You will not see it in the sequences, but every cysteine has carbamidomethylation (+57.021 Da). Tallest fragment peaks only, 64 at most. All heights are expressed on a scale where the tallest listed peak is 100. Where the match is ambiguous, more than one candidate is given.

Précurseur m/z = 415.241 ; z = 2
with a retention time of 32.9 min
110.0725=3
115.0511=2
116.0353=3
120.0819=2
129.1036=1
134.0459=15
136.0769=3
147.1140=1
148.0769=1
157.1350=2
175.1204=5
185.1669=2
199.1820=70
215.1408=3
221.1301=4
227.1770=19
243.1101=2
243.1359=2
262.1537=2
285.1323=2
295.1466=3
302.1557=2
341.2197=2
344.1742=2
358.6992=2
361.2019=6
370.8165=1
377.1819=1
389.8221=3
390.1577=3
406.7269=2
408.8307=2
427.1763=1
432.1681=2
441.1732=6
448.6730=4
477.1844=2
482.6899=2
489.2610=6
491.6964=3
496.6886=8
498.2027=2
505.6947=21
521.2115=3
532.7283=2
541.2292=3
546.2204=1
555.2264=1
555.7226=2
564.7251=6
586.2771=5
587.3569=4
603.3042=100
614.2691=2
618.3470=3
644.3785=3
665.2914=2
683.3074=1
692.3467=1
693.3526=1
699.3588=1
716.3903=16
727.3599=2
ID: LINQWR
Estimated probability: 0.98
Next best: none found
Modified residues: none | Calculated mass: 828.4606 Da | Intensity explained: 62% | Bond coverage: 5 of 5 | Protein match: Nucleoporin NUP42 (NUP42, O15504) | Precursor neutral mass: 828.467 Da
Peak assignments:
603.30 → y4
199.18 → a2
227.18 → b2
716.39 → y5
361.20 → y2
489.26 → y3
175.12 → y1
586.28 → y4-NH3
358.70 → y5(2+)
302.16 → y4(2+)
243.11 → internal NQ
406.73 → precursor-NH3(2+)
344.17 → y2-NH3
341.22 → b3
699.36 → y5-NH3

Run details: The sample was obtained from Homo sapiens. Digest: trypsin. The method of fragmentation was HCD.